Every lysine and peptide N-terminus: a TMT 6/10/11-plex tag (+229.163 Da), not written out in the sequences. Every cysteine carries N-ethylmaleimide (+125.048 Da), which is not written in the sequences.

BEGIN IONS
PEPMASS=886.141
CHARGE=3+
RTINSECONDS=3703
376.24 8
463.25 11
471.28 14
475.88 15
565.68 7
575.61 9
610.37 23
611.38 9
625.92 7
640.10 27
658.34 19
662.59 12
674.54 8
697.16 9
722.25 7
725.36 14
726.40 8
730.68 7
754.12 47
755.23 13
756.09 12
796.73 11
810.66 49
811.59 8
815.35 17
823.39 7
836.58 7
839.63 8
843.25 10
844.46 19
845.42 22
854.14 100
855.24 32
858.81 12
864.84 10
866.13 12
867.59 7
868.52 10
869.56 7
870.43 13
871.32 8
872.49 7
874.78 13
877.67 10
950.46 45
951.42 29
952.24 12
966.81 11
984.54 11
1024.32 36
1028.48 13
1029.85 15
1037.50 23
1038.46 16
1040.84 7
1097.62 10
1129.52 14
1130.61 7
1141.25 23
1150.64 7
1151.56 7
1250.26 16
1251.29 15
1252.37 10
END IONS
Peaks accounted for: y1 +K (376.24); y2 +S (463.25); y3 +F (610.37); y4 +D (725.36); y6 +PQ (950.46); y6(2+) (475.88); y7 +S (1037.50); y8 +I (1150.64); b2 +AK (658.34); b8(2+) (640.10); b10(2+) +CI (810.66); b11(2+) +S (854.14); b13(2+) +PQ (966.81); b14(2+) +D (1024.32); b15(2+) +F (1097.62); b16(2+) +S (1141.25); b7(2+) or y8(2+) (575.61); b9(2+) or y10(2+) (754.12); y3 iso1 (611.38); y4 iso1 (726.40); y6 iso1 (951.42); y7 iso1 (1038.46)
Interpretation: AKEFGASECISPQDFSK 99%
PTMs: only the fixed ones
Theoretical neutral mass: 2655.3823 Da
Backbone bonds with an ion: 9 of 16
Protein's organism: Mus musculus
Measured neutral mass: 2655.401 Da

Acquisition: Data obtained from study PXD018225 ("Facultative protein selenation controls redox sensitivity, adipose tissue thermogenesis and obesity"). The sample derives from Mus musculus. Digest: trypsin. Spectra were recorded on LTQ Orbitrap Velos using CID fragmentation. The fragment scans are low resolution (about ±0.5 m/z).